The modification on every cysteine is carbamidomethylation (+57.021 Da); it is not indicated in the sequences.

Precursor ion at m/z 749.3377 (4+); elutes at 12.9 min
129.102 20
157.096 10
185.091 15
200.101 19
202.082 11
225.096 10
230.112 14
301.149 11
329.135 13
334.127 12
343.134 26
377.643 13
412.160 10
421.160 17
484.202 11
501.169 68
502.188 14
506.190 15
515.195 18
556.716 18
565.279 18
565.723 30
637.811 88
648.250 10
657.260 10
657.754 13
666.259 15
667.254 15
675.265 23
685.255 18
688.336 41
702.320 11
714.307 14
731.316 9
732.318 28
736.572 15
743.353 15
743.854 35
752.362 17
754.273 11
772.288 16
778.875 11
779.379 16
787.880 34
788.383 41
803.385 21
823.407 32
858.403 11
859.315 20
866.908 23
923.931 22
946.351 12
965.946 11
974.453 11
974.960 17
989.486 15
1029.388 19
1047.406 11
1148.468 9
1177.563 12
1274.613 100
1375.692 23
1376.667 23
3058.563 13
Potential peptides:
* HSEM(+15.99)PSSSSTTNSAAQTPSTSVTHSTTEK [confident, 99%]
Cleavages seen: 18 of 28 | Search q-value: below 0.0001 | From protein: Coronin-7 (pod-1, K8ESK9) | Residues: 1005-1033 | Observed mass: 2993.322 Da | Order taken from the database: H1-S2, E3-M4, P5-S6, S19-T20, S21-V22, T23-H24, S25-K29
Assigned peaks: y1-H2O+ (129.102), PS-CO internal (157.096), PS internal (185.091), AQ internal (200.101), NS internal (202.082), b2+ (225.096), QT internal (230.112), AQT internal (301.149), b6-H2O++ (334.127), b6++ (343.134), b7-H2O++ (377.643), b8-H2O++ (421.160), b4+ (501.169), b10-H2O++ (515.195), y5+ (565.279), b11-H2O++ (565.723), y12++ (637.811), a6+ (657.260), b13-H2O++ (666.259), b6-H2O+ (667.254), b13++ (675.265), b6+ (685.255), y13++ (688.336), y14-H2O++ (743.353), y14-NH3++ (743.854), y14++ (752.362), b7-H2O+ (754.273), b7+ (772.288), y15-H2O++ (778.875), y15-NH3++ (779.379), y15++ (787.880), y15++ M+1 (788.383), y7+ (803.385), y16++ (823.407), y17-NH3++ (858.403), b8+ (859.315), y17++ (866.908), y18++ (923.931), b9+ (946.351), y19-NH3++ (965.946), y19++ (974.453), y19++ M+1 (974.960), y9+ (989.486), b10-H2O+ (1029.388), b10+ (1047.406), y11+ (1177.563), y12+ (1274.613)

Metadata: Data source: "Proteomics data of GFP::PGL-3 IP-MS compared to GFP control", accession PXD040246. Sample from Caenorhabditis elegans. Conditions of this sample: material: embryos; treatment: heat stress (26 °C); extract: GFP-Trap immunoprecipitation. Protein digestion was performed with trypsin. Instrument: Orbitrap Exploris 480; fragmentation: HCD.